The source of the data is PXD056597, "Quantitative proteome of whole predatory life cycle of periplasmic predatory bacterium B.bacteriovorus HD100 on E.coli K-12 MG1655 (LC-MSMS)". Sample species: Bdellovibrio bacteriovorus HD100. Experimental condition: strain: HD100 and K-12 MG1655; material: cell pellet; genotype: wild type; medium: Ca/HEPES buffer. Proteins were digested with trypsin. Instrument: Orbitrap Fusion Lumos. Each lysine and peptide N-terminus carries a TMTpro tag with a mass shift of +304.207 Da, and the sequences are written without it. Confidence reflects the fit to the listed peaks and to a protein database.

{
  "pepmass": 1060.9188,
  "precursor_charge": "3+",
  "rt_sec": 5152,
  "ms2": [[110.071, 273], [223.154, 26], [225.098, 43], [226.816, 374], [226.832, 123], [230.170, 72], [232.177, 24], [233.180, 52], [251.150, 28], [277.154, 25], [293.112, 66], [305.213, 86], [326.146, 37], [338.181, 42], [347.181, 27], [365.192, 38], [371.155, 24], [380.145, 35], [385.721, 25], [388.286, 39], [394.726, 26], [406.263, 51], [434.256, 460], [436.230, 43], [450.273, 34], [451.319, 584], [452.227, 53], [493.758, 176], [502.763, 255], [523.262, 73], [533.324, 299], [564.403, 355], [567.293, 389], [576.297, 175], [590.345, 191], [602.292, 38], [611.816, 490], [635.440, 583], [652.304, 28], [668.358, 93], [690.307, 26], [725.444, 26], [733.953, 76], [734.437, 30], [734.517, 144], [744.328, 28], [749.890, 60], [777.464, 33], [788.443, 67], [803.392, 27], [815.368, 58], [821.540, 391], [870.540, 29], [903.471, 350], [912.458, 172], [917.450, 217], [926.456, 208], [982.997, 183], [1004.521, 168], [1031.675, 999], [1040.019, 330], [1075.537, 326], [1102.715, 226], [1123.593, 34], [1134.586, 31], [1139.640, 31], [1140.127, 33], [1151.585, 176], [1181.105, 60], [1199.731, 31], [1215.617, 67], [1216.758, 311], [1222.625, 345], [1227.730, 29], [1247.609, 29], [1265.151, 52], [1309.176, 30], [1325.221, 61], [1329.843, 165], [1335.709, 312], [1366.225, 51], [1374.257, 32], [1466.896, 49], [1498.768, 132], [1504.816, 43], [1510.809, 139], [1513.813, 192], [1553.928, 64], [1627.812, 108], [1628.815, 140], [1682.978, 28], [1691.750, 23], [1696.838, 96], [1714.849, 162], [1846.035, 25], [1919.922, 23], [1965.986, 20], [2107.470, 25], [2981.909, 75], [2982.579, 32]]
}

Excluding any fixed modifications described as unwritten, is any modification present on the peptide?
Modifications to report: none.

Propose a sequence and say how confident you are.
EVGPTDTFALYESHLNAPISVALK, high, 99%

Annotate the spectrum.
| m/z | ion |
|---|---|
| 451.319 | y1 |
| 564.403 | y2 |
| 635.440 | y3 |
| 821.540 | y5 |
| 1031.675 | y7 |
| 1102.715 | y8 |
| 1216.758 | y9 |
| 1329.843 | y10 |
| 1466.896 | y11 |
| 733.953 | y11 2+ |
| 1553.928 | y12 |
| 777.464 | y12 2+ |
| 1682.978 | y13 |
| 1846.035 | y14 |
| 1139.640 | y18 2+ |
| 1374.257 | y23 2+ |
| 434.256 | b1 |
| 533.324 | b2 |
| 590.345 | b3 |
| 788.443 | b5 |
| 903.471 | b6 |
| 1004.521 | b7 |
| 1151.585 | b8 |
| 1222.625 | b9 |
| 1335.709 | b10 |
| 1498.768 | b11 |
| 1627.812 | b12 |
| 1714.849 | b13 |
| 926.456 | b14 2+ |
| 982.997 | b15 2+ |
| 1040.019 | b16 2+ |
| 1075.537 | b17 2+ |
| 1309.176 | b22 2+ |
| 1199.731 | y9-NH3 |
| 725.444 | y11-NH3 2+ |
| 1696.838 | b13-H2O |
| 917.450 | b14-H2O 2+ |
| 1215.617 | b20-NH3 2+ |
| 1265.151 | b21-NH3 2+ |
| 406.263 | a1 |
| 1123.593 | a8 |
| 223.154 | int(HL-CO) |
| 225.098 | int(SH) |
| 251.150 | int(HL) |
| 277.154 | int(LY) |
| 293.112 | int(YE) |
| 338.181 | int(SHL) |
| 365.192 | int(HLN) |
| 371.155 | int(GPTD) |
| 380.145 | int(YES) |
| 436.230 | int(HLNA) |
| 452.227 | int(SHLN) |
| 110.071 | immonium H |
| 305.213 | cleaved tag |
| 1628.815 | b12 isotope |

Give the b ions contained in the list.
b1, b2, b3, b5, b6, b7, b8, b9, b10, b11, b12, b13, b14, b15, b16, b17 and b22.

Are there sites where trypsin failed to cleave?
None.